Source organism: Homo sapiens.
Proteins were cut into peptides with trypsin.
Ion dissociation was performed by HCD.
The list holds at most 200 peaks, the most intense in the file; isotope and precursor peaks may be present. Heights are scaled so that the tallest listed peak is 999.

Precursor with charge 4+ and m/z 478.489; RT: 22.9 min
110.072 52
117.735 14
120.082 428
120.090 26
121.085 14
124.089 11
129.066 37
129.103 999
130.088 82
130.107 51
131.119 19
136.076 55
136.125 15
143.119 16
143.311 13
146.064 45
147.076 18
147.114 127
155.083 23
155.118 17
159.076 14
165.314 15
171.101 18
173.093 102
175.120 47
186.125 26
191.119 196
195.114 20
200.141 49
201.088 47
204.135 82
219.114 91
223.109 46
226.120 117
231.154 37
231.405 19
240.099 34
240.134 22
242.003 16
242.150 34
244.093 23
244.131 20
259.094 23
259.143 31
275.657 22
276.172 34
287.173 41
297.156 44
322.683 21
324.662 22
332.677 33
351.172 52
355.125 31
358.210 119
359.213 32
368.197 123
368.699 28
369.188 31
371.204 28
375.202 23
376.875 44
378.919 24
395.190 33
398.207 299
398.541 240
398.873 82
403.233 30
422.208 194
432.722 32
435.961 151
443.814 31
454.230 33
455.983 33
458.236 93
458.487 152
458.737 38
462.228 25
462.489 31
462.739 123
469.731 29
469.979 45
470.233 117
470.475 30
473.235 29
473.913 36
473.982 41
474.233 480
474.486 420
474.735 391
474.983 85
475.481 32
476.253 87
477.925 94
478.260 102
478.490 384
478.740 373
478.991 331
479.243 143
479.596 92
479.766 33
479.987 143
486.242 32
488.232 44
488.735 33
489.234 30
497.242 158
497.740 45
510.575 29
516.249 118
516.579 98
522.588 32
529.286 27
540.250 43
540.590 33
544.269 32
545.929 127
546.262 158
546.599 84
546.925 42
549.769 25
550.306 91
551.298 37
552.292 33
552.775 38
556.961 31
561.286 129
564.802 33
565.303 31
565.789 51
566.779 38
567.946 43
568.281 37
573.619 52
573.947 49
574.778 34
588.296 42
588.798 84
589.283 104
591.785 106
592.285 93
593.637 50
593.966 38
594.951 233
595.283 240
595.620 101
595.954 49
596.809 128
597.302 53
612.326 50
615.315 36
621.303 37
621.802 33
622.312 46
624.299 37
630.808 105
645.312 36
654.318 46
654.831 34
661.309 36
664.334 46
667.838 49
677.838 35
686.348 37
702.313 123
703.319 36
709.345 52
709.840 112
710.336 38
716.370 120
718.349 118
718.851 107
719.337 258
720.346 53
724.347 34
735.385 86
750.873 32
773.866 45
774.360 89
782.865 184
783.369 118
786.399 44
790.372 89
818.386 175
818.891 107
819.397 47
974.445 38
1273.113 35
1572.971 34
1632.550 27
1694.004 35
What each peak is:
147.114  y1 +K
204.135  y2 +G
351.172  y3 +M[Oxidation]
422.208  y4 +A
550.306  y5 +K
275.657  y5++
332.677  y6++ +N
735.385  y7 +A
368.197  y7++
432.722  y8++ +E
497.242  y9++ +E
561.286  y10++ +K
596.809  y11++ +A
398.207  y11+++
654.318  y12++ +D
718.349  y13++ +Q
782.865  y14++ +E
818.386  y15++ +A
545.929  y15+++
594.951  y16+++ +F
276.172  b2 +KF
476.253  b4 +AE
719.337  b6 +QD
790.372  b7 +A
624.299  b11++
129.103  y1-H2O
130.088  y1-NH3
186.125  y2-H2O
287.173  y3-CH4SO
358.210  y4-CH4SO
488.232  y9-H2O++
529.286  y10-CH4SO++
552.775  y10-NH3++
564.802  y11-CH4SO++
588.296  y11-NH3++
645.312  y12-H2O++
686.348  y13-CH4SO++
709.345  y13-H2O++
709.840  y13-NH3++
750.873  y14-CH4SO++
773.866  y14-H2O++
774.360  y14-NH3++
259.143  b2-NH3
458.236  b4-H2O
702.313  b6-NH3
462.489  p-CH4SO++++
473.982  p-H2O++++
474.233  p-NH3++++
478.490  p++++
173.093  AE-CO internal
191.119  FA-CO internal
200.141  AK internal
201.088  AE internal
219.114  FA internal
244.093  QD internal
259.094  EE internal
120.082  Imm-F
121.085  Imm-F iso1
130.107  y1-H2O iso1
359.213  y4-CH4SO iso1
368.699  y7++ iso1
398.541  y11+++ iso1
398.873  y11+++ iso2
474.486  p-NH3++++ iso1
474.735  p-NH3++++ iso2
474.983  p-NH3++++ iso3
478.740  p++++ iso1
478.991  p++++ iso2
479.243  p++++ iso3
488.735  y9-H2O++ iso1
489.234  y9-H2O++ iso2
497.740  y9++ iso1
546.262  y15+++ iso1
546.599  y15+++ iso2
565.303  y11-CH4SO++ iso1
595.283  y16+++ iso1
595.620  y16+++ iso2
595.954  y16+++ iso3
703.319  b6-NH3 iso1
710.336  y13-NH3++ iso1
718.851  y13++ iso1
720.346  b6 iso1
783.369  y14++ iso1
818.891  y15++ iso1
819.397  y15++ iso2
Sequence: KFAEQDAKEEANKAM[Oxidation]GK - 99%
PTMs: oxidation on M15 | Elemental formula: C80H131N23O29S | Monoisotopic mass: 1909.9204 Da | Bonds covered: 16 of 16 | Protein match: Peptidyl-prolyl cis-trans isomerase FKBP5 (FKBP5, Q13451) | Protein positions: 415-431 | Order not shown by the fragments: none